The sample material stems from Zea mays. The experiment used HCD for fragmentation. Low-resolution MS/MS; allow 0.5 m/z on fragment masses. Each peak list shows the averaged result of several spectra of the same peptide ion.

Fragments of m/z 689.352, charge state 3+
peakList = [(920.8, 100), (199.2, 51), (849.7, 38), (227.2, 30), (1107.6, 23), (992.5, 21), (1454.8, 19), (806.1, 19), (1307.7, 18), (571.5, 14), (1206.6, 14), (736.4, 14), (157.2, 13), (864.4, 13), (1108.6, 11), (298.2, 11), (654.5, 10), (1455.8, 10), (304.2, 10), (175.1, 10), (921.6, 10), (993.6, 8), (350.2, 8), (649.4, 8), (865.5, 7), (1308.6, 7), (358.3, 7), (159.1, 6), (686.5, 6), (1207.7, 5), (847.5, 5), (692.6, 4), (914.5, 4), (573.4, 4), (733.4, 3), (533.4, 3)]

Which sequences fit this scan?
LLAASGVFTVDKQSSEEER [very strong, 99%]

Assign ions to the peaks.
y1-18 157.2, y1 175.1, a2 199.2, b2 227.2, b3 298.2, y2 304.2, y5 649.4, y11(2+) 654.5, y6 736.4, y14(2+) 806.1, y7-17 847.5, y15(2+) 849.7, y7 864.4, y7 isotope 865.5, y17(2+) 920.8, y8 992.5, y8 isotope 993.6, y9 1107.6, y9 isotope 1108.6, y10 1206.6, y10 isotope 1207.7, y11 1307.7, y11 isotope 1308.6, y12 1454.8, y12 isotope 1455.8